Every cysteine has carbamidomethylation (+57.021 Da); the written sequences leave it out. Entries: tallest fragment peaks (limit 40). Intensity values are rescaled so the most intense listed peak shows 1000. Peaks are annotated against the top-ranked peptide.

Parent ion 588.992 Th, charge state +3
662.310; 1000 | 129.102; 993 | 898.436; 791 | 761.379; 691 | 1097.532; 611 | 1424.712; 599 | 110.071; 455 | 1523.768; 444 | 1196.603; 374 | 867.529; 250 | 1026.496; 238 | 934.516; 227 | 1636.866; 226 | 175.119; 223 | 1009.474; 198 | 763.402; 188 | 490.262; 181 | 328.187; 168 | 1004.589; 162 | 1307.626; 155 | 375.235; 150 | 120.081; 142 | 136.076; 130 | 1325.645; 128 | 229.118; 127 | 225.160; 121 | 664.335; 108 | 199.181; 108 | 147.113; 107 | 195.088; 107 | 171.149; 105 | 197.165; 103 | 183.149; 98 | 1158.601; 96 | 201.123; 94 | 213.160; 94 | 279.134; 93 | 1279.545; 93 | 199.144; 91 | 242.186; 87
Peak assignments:
Imm-H	110.07
internal VV-28	171.15
y1	175.12
internal VV	199.14
internal TV	201.12
internal LV	213.16
b2-17	225.16
internal VE	229.12
b2	242.19
internal VVE	328.19
y3	375.24
y4	490.26
y6	662.31
y7	761.38
b8	867.53
y8	898.44
b9	1004.59
y9-17	1009.47
y9	1026.50
y10	1097.53
y11	1196.60
y12-18	1307.63
y12	1325.65
y13	1424.71
y14	1523.77
y15	1636.87
Assignment: KLVVEVAQHVGDDTVR [very strong]
Matched intensity: 75%; Backbone bonds with an ion: 13 of 15; Neutral mass: 1763.954 Da; Order not fixed by the main ion series: G11-D12, T14-V15

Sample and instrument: Digestion: trypsin. Acquisition was done on Orbitrap Exploris 480.